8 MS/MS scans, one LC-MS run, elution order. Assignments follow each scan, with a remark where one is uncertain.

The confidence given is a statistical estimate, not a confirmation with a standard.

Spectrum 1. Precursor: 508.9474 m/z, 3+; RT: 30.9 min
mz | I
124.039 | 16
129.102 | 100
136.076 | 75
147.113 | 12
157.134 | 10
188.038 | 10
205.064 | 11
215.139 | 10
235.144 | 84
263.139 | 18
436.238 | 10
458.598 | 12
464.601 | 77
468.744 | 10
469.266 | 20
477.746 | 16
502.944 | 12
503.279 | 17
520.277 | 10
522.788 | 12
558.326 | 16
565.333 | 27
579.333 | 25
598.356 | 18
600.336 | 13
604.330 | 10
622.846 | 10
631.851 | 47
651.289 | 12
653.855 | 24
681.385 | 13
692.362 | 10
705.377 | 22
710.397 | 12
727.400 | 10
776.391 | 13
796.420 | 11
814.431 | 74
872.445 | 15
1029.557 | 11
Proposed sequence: not identified
Measured neutral mass: 1523.820 Da

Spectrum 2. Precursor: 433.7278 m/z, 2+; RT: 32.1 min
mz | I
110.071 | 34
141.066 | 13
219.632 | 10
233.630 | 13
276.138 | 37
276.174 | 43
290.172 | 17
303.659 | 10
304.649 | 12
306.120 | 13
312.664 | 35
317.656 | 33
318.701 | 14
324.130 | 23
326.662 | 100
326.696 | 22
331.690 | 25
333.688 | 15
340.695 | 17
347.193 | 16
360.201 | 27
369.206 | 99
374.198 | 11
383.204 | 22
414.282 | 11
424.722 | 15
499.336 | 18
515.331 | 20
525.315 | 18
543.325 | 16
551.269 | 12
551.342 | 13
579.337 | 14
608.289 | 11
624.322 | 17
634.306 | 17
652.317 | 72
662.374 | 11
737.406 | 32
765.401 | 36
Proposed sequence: DAHARTPV
Conf.: 80%
Alternative assignments: n/a
Measured neutral mass: 865.441 Da
Annotated peaks:
  110.071 immonium H
  276.138 b5^2+
  306.120 b3-H2O
  317.656 b6-H2O^2+
  324.130 b3
  326.662 b6^2+
  331.690 y6-H2O^2+
  340.695 y6^2+
  424.722 p-H2O^2+
  525.315 y5-H2O
  543.325 y5
  551.269 b5
  624.322 a6
  634.306 b6-H2O
  652.317 b6
  662.374 y6-H2O

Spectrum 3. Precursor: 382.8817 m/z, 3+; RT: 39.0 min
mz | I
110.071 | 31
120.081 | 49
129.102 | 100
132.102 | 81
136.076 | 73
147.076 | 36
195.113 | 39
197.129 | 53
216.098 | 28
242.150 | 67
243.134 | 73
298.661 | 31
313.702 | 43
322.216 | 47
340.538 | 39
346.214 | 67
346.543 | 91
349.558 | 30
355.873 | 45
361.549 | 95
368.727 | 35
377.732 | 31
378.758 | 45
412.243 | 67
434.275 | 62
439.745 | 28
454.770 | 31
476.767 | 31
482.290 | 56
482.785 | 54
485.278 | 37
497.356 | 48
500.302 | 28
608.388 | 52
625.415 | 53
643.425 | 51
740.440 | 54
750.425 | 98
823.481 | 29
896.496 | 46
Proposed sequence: M(+15.99)DQIRVKQL
Conf.: 90%
Alternative assignments: n/a
Source protein: SAM and SH3 domain-containing protein 1 (SASH1, O94885)
Measured neutral mass: 1145.623 Da
Annotated peaks:
  132.102 y1
  242.150 y2-H2O
  243.134 y2-NH3
  313.702 y5-NH3^2+
  322.216 y5^2+
  361.549 p-CH4SO^3+
  378.758 y6^2+
  434.275 y7-NH3^2+
  497.356 int IRVK
  500.302 y8^2+
  643.425 y5
  823.481 b7-CH4SO

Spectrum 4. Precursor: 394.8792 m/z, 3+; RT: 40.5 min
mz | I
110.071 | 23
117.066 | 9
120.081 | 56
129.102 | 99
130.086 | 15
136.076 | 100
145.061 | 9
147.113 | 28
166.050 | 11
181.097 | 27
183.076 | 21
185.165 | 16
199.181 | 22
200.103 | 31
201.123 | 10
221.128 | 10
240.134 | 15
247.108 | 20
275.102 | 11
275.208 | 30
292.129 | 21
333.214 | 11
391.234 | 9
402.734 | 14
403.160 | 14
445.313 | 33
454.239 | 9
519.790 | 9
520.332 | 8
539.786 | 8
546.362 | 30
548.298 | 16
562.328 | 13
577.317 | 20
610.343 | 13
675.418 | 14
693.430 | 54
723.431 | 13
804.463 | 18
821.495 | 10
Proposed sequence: SGSDLIRHQGI
Conf.: 90%
Alternative assignments: n/a
Source protein: Zinc finger protein 383 (ZNF383, Q8NA42)
Measured neutral mass: 1181.616 Da
Annotated peaks:
  110.071 immonium H
  117.066 a2
  145.061 b2
  454.239 y4
  519.790 y9^2+
  539.786 y10-NH3^2+
  548.298 y10^2+
  610.343 y5
  723.431 y6

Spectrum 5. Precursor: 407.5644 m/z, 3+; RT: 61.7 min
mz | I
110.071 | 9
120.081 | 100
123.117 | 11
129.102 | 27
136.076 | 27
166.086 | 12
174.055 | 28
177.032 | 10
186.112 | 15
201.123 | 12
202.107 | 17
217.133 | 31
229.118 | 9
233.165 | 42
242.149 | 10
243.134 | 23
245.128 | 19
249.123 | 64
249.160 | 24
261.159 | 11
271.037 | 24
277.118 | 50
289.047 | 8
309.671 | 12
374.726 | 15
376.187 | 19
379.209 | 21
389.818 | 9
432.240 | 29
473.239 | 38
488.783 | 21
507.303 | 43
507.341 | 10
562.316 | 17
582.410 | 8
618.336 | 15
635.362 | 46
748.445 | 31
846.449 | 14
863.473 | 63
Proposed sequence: PFLDIQKRFG
Conf.: 99%
Alternative assignments: n/a
Source protein: NADH dehydrogenase [ubiquinone] iron-sulfur protein 5 (NDUFS5, O43920)
Measured neutral mass: 1219.671 Da
Annotated peaks:
  120.081 immonium F
  201.123 int LD-CO
  217.133 a2
  229.118 int LD
  233.165 int FL-CO
  242.149 int IQ
  245.128 b2
  261.159 int FL
  309.671 y5-NH3^2+
  374.726 y6^2+
  376.187 int FLD
  379.209 y3
  432.240 y7^2+
  473.239 b4
  488.783 y8^2+
  507.303 y4
  562.316 y9^2+
  618.336 y5-NH3
  635.362 y5
  748.445 y6
  846.449 y7-NH3
  863.473 y7

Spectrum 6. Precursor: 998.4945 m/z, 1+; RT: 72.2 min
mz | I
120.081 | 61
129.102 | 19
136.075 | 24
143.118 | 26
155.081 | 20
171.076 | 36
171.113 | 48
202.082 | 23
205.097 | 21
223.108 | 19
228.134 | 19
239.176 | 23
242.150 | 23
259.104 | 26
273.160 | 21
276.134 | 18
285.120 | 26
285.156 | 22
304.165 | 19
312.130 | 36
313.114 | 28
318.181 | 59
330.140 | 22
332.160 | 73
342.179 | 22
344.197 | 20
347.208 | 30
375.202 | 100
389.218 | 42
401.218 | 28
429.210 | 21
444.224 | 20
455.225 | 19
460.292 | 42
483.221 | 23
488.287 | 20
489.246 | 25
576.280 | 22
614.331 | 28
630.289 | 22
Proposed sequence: AVFGLGNSAY
Conf.: 70%
Alternative assignments: LGFGGGGISSF (prob. 10%)
The fragments do not clearly separate these candidates.
Measured neutral mass: 997.487 Da
Annotated peaks (best match):
  120.081 immonium F
  136.075 immonium Y
  143.118 a2
  171.113 b2
  228.134 int GLG
  259.104 int GNS
  285.156 int LGN
  304.165 int VFG
  318.181 b3
  330.140 int GNSA
  342.179 int GLGN
  347.208 a4
  375.202 b4
  460.292 a5
  488.287 b5

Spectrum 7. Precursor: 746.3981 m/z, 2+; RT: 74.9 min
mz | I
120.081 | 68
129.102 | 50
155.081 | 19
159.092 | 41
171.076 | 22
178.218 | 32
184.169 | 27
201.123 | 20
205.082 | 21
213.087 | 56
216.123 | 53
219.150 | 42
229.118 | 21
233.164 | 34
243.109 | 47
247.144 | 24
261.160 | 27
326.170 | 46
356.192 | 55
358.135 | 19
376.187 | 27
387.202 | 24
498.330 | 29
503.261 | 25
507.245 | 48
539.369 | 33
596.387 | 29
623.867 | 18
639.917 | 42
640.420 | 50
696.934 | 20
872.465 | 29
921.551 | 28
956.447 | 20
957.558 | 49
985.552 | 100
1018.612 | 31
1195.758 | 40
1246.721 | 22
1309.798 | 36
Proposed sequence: LERNIM(+15.99)VIPDLY
Conf.: 50%
Alternative assignments: n/a
Measured neutral mass: 1490.782 Da
Annotated peaks:
  387.202 b6^2+
  507.245 y4
  872.465 b7
  921.551 b8-CH4SO
  957.558 a8
  985.552 b8
  1246.721 b11-CH4SO

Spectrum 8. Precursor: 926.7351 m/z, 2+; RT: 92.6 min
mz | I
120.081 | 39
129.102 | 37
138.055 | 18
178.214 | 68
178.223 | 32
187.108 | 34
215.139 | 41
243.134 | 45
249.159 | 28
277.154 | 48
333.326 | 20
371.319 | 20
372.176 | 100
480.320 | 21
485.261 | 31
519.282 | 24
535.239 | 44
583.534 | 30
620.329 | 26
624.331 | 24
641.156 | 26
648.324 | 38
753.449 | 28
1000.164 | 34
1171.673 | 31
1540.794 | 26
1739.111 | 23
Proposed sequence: none found
Measured neutral mass: 1851.456 Da

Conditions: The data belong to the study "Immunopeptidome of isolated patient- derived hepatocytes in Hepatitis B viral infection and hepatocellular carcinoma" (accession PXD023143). Organism: Homo sapiens. Sample details: extract: HLA-I bound peptides (immunoprecipitation). The peptides were not produced by a protease digestion step. Fragment spectra were generated by HCD and measured on Orbitrap Fusion Lumos.